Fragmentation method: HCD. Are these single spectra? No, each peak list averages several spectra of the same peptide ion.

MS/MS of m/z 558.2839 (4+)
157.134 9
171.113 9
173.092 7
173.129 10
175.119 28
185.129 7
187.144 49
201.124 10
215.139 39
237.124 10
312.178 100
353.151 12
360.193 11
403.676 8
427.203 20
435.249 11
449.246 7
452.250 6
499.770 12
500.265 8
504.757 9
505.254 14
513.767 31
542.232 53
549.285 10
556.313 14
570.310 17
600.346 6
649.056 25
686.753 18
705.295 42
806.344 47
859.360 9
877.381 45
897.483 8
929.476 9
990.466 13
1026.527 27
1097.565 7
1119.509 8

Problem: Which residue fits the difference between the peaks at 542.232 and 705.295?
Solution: Peak-to-peak difference 163.063; matches tyrosine (Y), residue mass 163.063.

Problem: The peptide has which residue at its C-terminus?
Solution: Arginine [R].

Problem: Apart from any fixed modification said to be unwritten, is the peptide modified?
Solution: Yes, the peptide carries deamidation on N16.

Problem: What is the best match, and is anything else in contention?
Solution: {"ITPPEKLNFAEIATYN[Deamidated]DHR": "99%"}

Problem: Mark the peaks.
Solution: 157.134: IA-CO internal, 173.092: AT internal, 175.119: y1, 185.129: IA internal, 187.144: a2, 215.139: b2, 312.178: y2, 353.151: y5²⁺, 403.676: y6²⁺, 427.203: y3, 449.246: IATY internal, 452.250: PPEK internal, 504.757: y17⁴⁺, 542.232: y4, 556.313: b10²⁺, 705.295: y5, 806.344: y6, 877.381: y7, 990.466: y8, 1119.509: y9